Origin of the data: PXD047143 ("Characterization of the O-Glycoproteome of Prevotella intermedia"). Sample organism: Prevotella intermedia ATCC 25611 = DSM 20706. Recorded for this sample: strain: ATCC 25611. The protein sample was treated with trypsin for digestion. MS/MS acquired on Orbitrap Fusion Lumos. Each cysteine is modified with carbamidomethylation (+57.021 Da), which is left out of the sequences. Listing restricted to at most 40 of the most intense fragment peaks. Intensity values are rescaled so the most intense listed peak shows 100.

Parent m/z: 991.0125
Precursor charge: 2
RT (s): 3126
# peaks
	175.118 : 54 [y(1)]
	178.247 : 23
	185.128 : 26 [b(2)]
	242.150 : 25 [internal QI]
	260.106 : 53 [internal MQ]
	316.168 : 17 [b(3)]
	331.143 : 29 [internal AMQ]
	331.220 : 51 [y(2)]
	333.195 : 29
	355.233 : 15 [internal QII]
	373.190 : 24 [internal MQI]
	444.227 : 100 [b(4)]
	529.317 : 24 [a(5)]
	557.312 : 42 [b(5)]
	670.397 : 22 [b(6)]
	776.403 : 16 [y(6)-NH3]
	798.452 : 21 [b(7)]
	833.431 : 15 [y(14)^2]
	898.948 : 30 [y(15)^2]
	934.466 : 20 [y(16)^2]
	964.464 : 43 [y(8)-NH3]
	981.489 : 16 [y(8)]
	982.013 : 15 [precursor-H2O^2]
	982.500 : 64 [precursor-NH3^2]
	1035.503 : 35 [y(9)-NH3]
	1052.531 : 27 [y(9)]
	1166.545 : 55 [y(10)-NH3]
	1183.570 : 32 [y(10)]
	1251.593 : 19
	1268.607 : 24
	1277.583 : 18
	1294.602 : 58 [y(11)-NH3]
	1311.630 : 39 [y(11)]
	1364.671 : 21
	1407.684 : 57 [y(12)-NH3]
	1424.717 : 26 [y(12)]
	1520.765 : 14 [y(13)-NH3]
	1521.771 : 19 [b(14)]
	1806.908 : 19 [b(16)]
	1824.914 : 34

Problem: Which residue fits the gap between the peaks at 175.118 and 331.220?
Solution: Observed difference: 156.102. Matching residue: arginine (R). Residue mass: 156.101.

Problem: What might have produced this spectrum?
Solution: LAMQIIQMAGMYLGERR
Conf.: almost certain
Other contenders: nothing close

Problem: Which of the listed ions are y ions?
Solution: y1, y2, y8, y9, y10, y11, y12, y14, y15 and y16.